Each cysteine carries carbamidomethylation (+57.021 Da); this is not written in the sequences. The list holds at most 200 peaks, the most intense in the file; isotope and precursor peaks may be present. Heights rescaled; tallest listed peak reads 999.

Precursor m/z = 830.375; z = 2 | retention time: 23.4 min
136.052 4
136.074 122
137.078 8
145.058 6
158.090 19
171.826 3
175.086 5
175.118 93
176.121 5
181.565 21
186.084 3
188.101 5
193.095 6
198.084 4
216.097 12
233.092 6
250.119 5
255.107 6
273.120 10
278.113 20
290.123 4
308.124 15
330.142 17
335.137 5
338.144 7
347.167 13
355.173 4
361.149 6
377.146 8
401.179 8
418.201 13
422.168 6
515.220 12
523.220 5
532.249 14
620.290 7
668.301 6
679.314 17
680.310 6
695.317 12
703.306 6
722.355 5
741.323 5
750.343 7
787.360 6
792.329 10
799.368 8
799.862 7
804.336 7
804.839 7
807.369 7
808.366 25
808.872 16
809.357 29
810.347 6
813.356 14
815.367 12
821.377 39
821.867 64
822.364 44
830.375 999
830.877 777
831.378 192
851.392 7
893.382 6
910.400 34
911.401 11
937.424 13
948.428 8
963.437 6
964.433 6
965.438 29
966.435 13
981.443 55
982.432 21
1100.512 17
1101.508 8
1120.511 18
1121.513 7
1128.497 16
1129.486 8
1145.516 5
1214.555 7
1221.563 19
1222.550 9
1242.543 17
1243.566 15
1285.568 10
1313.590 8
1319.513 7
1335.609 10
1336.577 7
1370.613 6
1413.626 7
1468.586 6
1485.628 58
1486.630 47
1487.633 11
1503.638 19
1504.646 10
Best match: SGYNTRATNYNAGDR (confidence 99%)
Formula: C67H102N24O26; Calculated mass: 1658.7397 Da; Backbone bonds with an ion: 12 of 14; Taxon: Homo sapiens; Measured neutral mass: 1658.735 Da; Stretches of unproven order: S1-Y3
Fragment ions: 136.074 (Imm-Y), 137.078 (Imm-Y iso1), 158.090 (y1-NH3), 175.118 (y1), 176.121 (y1 iso1), 188.101 (internal-NT-CO), 216.097 (internal-NT), 250.119 (internal-YN-CO), 273.120 (y2-NH3), 278.113 (internal-YN), 308.124 (b3), 330.142 (y3-NH3), 335.137 (internal-GYN), 347.167 (y3), 401.179 (y4-NH3), 418.201 (y4), 422.168 (b4), 515.220 (y5-NH3), 523.220 (b5), 532.249 (y5), 668.301 (y12-NH3++), 679.314 (b6), 695.317 (y6), 722.355 (a7), 750.343 (b7), 792.329 (y7-NH3), 809.357 (y7), 821.377 (parent-H2O++), 821.867 (parent-NH3++), 822.364 (parent-NH3++ iso1), 830.375 (parent++), 830.877 (parent++ iso1), 831.378 (parent++ iso2), 851.392 (b8), 893.382 (y8-NH3), 910.400 (y8), 911.401 (y8 iso1), 948.428 (b9-NH3), 963.437 (y9-H2O), 964.433 (y9-H2O iso1), 965.438 (b9), 966.435 (b9 iso1), 981.443 (y9), 1100.512 (a10), 1101.508 (a10 iso1), 1120.511 (y10-NH3), 1121.513 (y10-NH3 iso1), 1128.497 (b10), 1214.555 (a11), 1221.563 (y11-NH3), 1242.543 (b11), 1313.590 (b12), 1335.609 (y12-NH3), 1370.613 (b13), 1468.586 (b14-NH3), 1485.628 (b14), 1486.630 (b14 iso1), 1487.633 (b14 iso2)

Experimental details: Sample source (organism): Homo sapiens. Endogenous (native) tear fluid peptides were profiled to characterise circulating O-glycopeptides and how O-glycan proximity affects proteolytic cleavage. Tear fluid from two individual donors and one pooled sample was analysed label-free without enzymatic digestion. Sample details: material: tear fluid; extract: endogenous peptides (10 kDa filtrate). The peptides were not produced by a protease digestion step. The fragmentation method was HCD, and the measurements were made on Orbitrap Eclipse.